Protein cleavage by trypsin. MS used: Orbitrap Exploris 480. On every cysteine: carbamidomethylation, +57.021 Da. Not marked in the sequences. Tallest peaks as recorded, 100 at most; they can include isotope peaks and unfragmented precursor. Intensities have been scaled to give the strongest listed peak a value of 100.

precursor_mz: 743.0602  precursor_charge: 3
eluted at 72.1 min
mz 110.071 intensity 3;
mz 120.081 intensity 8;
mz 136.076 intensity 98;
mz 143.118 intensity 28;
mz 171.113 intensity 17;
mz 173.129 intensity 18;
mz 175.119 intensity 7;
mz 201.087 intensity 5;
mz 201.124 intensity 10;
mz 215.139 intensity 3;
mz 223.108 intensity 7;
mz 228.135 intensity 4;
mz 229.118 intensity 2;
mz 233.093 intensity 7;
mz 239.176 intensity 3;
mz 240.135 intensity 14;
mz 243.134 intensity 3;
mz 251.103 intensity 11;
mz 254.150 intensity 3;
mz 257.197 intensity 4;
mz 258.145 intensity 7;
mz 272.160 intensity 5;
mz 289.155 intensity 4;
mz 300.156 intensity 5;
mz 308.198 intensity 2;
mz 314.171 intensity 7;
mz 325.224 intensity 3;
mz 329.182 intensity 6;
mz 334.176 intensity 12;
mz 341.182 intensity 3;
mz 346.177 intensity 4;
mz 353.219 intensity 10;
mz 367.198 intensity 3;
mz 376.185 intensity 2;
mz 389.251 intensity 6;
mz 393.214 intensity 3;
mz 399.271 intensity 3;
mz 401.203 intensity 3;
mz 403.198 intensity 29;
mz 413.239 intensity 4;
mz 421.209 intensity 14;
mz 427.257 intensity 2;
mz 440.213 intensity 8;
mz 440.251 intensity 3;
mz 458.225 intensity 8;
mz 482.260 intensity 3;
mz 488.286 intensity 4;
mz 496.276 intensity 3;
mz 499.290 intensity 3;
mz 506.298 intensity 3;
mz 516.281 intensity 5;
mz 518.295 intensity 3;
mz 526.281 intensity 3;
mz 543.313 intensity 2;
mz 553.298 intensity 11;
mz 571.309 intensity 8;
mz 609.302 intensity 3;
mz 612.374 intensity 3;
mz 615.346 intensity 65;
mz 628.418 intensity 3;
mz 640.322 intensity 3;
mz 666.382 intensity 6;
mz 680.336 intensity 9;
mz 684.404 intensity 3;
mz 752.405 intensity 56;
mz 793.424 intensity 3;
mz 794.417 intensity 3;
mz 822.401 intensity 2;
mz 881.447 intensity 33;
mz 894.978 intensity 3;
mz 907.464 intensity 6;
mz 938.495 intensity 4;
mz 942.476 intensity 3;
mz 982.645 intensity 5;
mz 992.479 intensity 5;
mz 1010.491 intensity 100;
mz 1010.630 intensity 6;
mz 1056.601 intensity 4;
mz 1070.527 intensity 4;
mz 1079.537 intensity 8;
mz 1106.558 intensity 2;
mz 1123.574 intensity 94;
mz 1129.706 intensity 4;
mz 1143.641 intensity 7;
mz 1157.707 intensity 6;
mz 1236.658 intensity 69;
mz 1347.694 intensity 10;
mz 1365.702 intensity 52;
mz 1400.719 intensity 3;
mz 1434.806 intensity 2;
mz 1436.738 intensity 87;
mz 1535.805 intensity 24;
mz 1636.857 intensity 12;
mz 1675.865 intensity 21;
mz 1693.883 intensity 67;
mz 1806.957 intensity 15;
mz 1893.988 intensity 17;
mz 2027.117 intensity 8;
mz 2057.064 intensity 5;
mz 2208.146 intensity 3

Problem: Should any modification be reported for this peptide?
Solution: None.

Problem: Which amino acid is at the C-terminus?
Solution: Residue: arginine (R).

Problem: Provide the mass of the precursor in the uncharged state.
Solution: It comes to 2226.159 Da, via (m/z − 1.00728) × 3.

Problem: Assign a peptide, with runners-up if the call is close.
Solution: GLYSIGTVAELIEEHPETLR [0.99]

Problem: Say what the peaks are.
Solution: [(110.071, "Imm-H"), (136.076, "Imm-Y"), (143.118, "a2"), (171.113, "b2"), (173.129, "SI-28 internal"), (175.119, "y1"), (201.087, "AE internal"), (201.124, "SI internal"), (215.139, "TL internal"), (223.108, "YS-28 internal"), (233.093, "YS-18 internal"), (240.135, "SIG-18 internal"), (243.134, "EL internal"), (251.103, "YS internal"), (254.150, "IGT-18 internal"), (258.145, "SIG internal"), (272.160, "IGT internal"), (300.156, "VAE internal"), (314.171, "AEL internal"), (329.182, "GTVA internal"), (334.176, "b3"), (389.251, "y3"), (393.214, "a4"), (401.203, "TVAE internal"), (403.198, "b4-18"), (413.239, "VAEL internal"), (421.209, "b4"), (427.257, "AELI internal"), (516.281, "b5-18"), (518.295, "y4"), (615.346, "y5"), (752.405, "y6"), (881.447, "y7"), (894.978, "y16-18(2+)"), (938.495, "y17-18(2+)"), (992.479, "y8-18"), (1010.491, "y8"), (1106.558, "y9-17"), (1123.574, "y9"), (1236.658, "y10"), (1347.694, "y11-18"), (1365.702, "y11"), (1436.738, "y12"), (1535.805, "y13"), (1636.857, "y14"), (1675.865, "y15-18"), (1693.883, "y15"), (1806.957, "y16"), (1893.988, "y17"), (2057.064, "y18")]